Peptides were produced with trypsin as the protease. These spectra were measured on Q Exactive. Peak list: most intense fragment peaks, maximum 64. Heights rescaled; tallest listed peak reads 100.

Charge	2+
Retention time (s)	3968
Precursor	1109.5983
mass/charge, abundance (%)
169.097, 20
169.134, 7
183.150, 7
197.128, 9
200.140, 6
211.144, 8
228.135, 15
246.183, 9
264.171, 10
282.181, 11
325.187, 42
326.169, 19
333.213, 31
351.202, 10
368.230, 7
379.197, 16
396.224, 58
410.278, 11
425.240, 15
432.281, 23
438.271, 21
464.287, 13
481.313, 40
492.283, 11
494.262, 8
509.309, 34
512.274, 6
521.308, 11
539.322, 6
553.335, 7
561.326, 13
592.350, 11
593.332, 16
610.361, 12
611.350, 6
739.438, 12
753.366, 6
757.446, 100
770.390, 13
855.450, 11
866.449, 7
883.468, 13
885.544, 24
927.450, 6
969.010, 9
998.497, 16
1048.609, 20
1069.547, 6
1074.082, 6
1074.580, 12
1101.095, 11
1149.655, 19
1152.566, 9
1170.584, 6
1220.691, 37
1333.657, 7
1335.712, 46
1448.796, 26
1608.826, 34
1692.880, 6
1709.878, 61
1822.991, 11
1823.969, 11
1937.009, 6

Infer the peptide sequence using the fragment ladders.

Since the precursor at m/z 1109.5983 has charge 2+, its neutral mass is 2217.182 Da.

y series, reading in from the C-terminus, initial value water plus a proton (19.018):
y2 246.183: +227.165 = a gap (could be K + V, in either order)
y3 333.213: +87.030 = S
y4 432.281: +99.068 = V
y5 561.326: +129.045 = E
y7 757.446: +196.120 = a gap (could be P + V, in either order)
y8 885.544: +128.098 = K
y9 1048.609: +163.065 = Y
y10 1149.655: +101.046 = T
y11 1220.691: +71.036 = A
y12 1335.712: +115.021 = D
y13 1448.796: +113.084 = L/I
y14 1608.826: +160.030 = C(+57.02)
y15 1709.878: +101.052 = T
y17 1937.009: +227.131 = a gap (could be A + R, or L/I + N, or Q + V, in either order)
Remainder from the last y ion to MH+: 281.18 = unidentified residues

b series, reading in from the N-terminus, initial value a proton (1.007):
b2 169.097: +168.090 = a gap (could be A + P, in either order)
b3 282.181: +113.084 = L/I
b4 396.224: +114.043 = N
b5 509.309: +113.085 = L/I
b6 610.361: +101.052 = T
b7 770.390: +160.029 = C(+57.02)
b8 883.468: +113.078 = L/I
b9 998.497: +115.029 = D
b10 1069.547: +71.050 = A
b11 1170.584: +101.037 = T
b12 1333.657: +163.073 = Y

Sequence with mass gaps: (168.090 Da)LNLTC[Carbamidomethyl]LDATYK(196.120 Da)EVS(227.165 Da). L is written for L/I.

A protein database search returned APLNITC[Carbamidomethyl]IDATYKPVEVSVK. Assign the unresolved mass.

168.090 Da is AP, whose residues add up to 168.090.
196.120 Da is PV, whose residues add up to 196.121.
227.165 Da is VK, whose residues add up to 227.163.
Total: 2217.172 Da calculated, 2217.182 Da from the precursor.

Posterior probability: 99%
Fragment matches: 246.183 -> y2; 333.213 -> y3; 432.281 -> y4; 561.326 -> y5; 757.446 -> y7; 885.544 -> y8; 1048.609 -> y9; 1149.655 -> y10; 1220.691 -> y11; 1335.712 -> y12; 1448.796 -> y13; 1608.826 -> y14; 1709.878 -> y15; 855.450 -> y15 2+; 1822.991 -> y16; 1937.009 -> y17; 969.010 -> y17 2+; 1074.082 -> y19 2+; 169.097 -> b2; 282.181 -> b3; 396.224 -> b4; 509.309 -> b5; 610.361 -> b6; 770.390 -> b7; 883.468 -> b8; 998.497 -> b9; 1069.547 -> b10; 1170.584 -> b11; 1333.657 -> b12; 739.438 -> y7-H2O; 1692.880 -> y15-NH3; 264.171 -> b3-H2O; 379.197 -> b4-NH3; 492.283 -> b5-NH3; 592.350 -> b6-H2O; 593.332 -> b6-NH3; 753.366 -> b7-NH3; 866.449 -> b8-NH3; 1152.566 -> b11-H2O; 368.230 -> a4; 481.313 -> a5; 1101.095 -> precursor-NH3 2+; 169.134 -> internal PV-CO; 183.150 -> internal PL-CO; 197.128 -> internal PV; 200.140 -> internal LN-CO; 211.144 -> internal PL; 228.135 -> internal LN; 325.187 -> internal PLN; 326.169 -> internal PVE; 425.240 -> internal PVEV; 438.271 -> internal PLNI; 512.274 -> internal PVEVS; 539.322 -> internal PLNIT; 1074.580 -> y19 2+ isotope